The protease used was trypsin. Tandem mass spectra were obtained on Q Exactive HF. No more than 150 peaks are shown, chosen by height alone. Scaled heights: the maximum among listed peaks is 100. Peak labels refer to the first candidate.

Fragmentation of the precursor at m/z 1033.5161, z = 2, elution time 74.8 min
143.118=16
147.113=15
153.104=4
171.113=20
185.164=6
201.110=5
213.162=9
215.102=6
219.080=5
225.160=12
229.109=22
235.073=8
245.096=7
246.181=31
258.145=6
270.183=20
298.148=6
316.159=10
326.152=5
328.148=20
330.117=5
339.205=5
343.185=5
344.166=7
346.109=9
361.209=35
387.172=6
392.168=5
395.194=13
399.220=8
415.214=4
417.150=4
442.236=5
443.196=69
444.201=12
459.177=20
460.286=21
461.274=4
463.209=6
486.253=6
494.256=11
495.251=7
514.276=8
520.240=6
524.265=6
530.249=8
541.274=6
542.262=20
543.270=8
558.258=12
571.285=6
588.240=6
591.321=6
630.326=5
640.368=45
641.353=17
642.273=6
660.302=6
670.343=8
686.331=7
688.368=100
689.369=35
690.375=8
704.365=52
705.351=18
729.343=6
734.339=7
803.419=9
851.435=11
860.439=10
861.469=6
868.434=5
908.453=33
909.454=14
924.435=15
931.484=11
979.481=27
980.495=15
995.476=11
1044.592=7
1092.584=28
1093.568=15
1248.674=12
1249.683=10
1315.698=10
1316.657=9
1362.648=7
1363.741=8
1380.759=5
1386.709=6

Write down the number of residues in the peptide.
20 amino acid residues.

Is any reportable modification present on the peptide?
Yes, this peptide carries oxidation on M6.

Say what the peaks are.
147.113: y1
246.181: y2
361.209: y3
591.321: y5
688.368: y6
851.435: y7
908.453: y8
979.481: y9
1092.584: y10
1248.674: y12
171.113: b2
270.183: b3
399.220: b4
486.253: b5
153.104: b2-H2O
686.331: b7-H2O
143.118: a2
443.196: int(PMVD)
542.262: int(PMVDV)
444.201: int(PMVD) 13C
543.270: int(PMVDV) 13C
689.369: y6 13C
690.375: y6 13C2
909.454: y8 13C
1249.683: y12 13C

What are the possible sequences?
GLVESM(ox)ANGVLAGYPMVDVK
Probability correct: 99%
Alternatives: nothing close

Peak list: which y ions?
y1, y2, y3, y5, y6, y7, y8, y9, y10 and y12.

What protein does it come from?
Elongation factor G (fusA, Q04MH7, Streptococcus pneumoniae), residues 543 to 562.

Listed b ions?
b2, b3, b4 and b5.

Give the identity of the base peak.
m/z 688.368 is due to y6, that is, the last 6 residues (PMVDVK), charge 1+.